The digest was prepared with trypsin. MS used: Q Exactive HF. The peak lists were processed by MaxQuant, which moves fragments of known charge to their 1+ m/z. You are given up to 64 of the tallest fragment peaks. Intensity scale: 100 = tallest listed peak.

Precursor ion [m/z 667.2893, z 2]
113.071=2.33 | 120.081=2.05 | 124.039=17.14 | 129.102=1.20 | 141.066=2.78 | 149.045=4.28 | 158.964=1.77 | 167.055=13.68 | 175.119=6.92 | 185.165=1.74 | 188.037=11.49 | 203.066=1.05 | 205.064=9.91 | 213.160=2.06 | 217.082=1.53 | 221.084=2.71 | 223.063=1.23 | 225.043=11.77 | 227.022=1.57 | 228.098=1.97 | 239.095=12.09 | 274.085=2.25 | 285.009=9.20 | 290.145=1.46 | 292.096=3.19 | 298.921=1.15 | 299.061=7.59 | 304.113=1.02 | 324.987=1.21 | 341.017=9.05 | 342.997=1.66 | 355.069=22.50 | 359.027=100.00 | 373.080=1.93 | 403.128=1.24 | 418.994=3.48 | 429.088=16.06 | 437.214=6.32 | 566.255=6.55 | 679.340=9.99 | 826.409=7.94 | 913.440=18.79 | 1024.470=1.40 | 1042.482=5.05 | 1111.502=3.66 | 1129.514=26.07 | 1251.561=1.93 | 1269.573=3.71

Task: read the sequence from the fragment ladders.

With a charge of 2+, the precursor at m/z 667.2893 amounts to 1332.564 Da as a neutral molecule.

In the y series, reading runs from the C-terminus and begins at water plus a proton (19.018):
y1 175.119: +156.101 = R
y2 290.145: +115.026 = D
y3 437.214: +147.069 = F
y4 566.255: +129.041 = E
y5 679.340: +113.085 = L/I
y6 826.409: +147.069 = F
y7 913.440: +87.031 = S
y8 1042.482: +129.042 = E
y9 1129.514: +87.032 = S
MH+ - last y ion: 204.06 = a gap, perhaps C + T, or G + M(+15.99)

The b series is read from the N-terminus and starts from a proton (1.007):
b2 205.064: +204.057 = a gap, perhaps C + T, or G + M(+15.99)
b3 292.096: +87.032 = S

Together the steps give <204.057>SESFLEFDR, with each open stretch written as its mass. Any L could be I.

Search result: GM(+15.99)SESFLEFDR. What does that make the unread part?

- GM(+15.99): calculated 204.057, observed 204.057
Total: 1332.566 Da calculated, 1332.564 Da from the precursor.

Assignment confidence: near certain, 99%
Ions assigned: 1129.514 y(9), 913.440 y(7), 679.340 y(5), 205.064 b(2), 826.409 y(6), 175.119 y(1), 566.255 y(4), 437.214 y(3), 1042.482 y(8), 1111.502 y(9)-H2O, 292.096 b(3), 141.066 b(2)-CH4SO, 274.085 b(3)-H2O, 120.081 Imm-F, 228.098 b(3)-CH4SO, 290.145 y(2), 1024.470 y(8)-H2O, 403.128 b(4)-H2O, 304.113 SES internal